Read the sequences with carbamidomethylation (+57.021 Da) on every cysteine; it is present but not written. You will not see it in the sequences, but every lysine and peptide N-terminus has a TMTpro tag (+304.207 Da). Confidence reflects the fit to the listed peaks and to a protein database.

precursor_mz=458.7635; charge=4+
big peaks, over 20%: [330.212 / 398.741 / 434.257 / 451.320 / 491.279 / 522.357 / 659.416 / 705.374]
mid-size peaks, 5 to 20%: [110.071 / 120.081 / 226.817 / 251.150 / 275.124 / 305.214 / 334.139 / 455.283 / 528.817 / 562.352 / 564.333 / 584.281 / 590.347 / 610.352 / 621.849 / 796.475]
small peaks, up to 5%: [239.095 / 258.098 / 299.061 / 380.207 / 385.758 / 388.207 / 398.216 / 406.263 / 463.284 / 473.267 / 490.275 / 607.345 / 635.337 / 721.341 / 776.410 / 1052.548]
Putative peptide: EGVDAFIHHAK
Match probability: 99%
Could also be: nothing close
Modified residues: only the fixed ones
Calculated monoisotopic mass: 1831.0238 Da
Precursor error: +0.6 ppm
Matched intensity: 89%
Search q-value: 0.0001
Measured neutral mass: 1831.025 Da
Interpreted peaks: 491.279 = b(2), 522.357 = y(2), 659.416 = y(3), 330.212 = y(3)^2, 434.257 = b(1), 398.741 = y(4)^2, 451.320 = y(1), 705.374 = b(4), 110.071 = imm(H), 621.849 = y(8)^2, 590.347 = b(3), 528.817 = y(6)^2, 120.081 = imm(F), 455.283 = y(5)^2, 564.333 = y(7)^2, 275.124 = int HH, 334.139 = int DAF, 305.214 = whole tag, 562.352 = a(3), 796.475 = y(4), 251.150 = int IH, 398.216 = int FIH, 473.267 = b(2)-H2O, 776.410 = b(5), 388.207 = int IHH, 406.263 = a(1), 463.284 = a(2)

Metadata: Digested with trypsin. Measured on Orbitrap Fusion Lumos.